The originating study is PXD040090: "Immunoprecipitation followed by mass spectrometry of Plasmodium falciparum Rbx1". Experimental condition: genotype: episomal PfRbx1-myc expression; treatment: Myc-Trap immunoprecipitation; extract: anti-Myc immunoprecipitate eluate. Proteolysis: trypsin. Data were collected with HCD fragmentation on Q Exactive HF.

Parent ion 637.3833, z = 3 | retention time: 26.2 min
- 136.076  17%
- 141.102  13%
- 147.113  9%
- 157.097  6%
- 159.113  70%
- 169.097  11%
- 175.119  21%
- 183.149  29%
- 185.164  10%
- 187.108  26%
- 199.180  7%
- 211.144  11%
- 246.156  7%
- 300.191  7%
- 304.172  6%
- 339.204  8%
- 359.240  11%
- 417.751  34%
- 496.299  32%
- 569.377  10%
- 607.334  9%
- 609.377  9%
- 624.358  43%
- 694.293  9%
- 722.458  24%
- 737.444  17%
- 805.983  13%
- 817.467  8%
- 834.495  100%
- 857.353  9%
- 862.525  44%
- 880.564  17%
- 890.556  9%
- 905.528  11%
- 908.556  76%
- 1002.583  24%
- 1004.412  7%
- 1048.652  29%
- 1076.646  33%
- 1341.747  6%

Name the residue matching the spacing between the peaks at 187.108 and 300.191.
A difference of 113.083 is observed; it matches leucine or isoleucine (L/I), residue mass 113.084.

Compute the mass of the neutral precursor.
1909.128 Da, calculated as (m/z − 1.00728) × 3.

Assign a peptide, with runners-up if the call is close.
* SVILRPLEPAPIQHLAR, 0.99

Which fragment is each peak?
{"834.495": "y7", "908.556": "b8", "159.113": "a2", "862.525": "y15^2+", "624.358": "y5", "417.751": "y7^2+", "1076.646": "b10", "496.299": "y4", "1048.652": "a10", "183.149": "int. PL-28", "187.108": "b2", "1002.583": "y9", "175.119": "y1", "880.564": "a8", "737.444": "y6", "805.983": "y14^2+", "905.528": "y8", "359.240": "y3", "211.144": "int. PL", "169.097": "b2-18", "569.377": "b5", "607.334": "y5-17", "817.467": "y7-17", "339.204": "int. PIQ", "246.156": "y2", "300.191": "b3", "304.172": "y5-17^2+"}

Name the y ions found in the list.
y1, y2, y3, y4, y5, y6, y7, y8, y9, y14 and y15.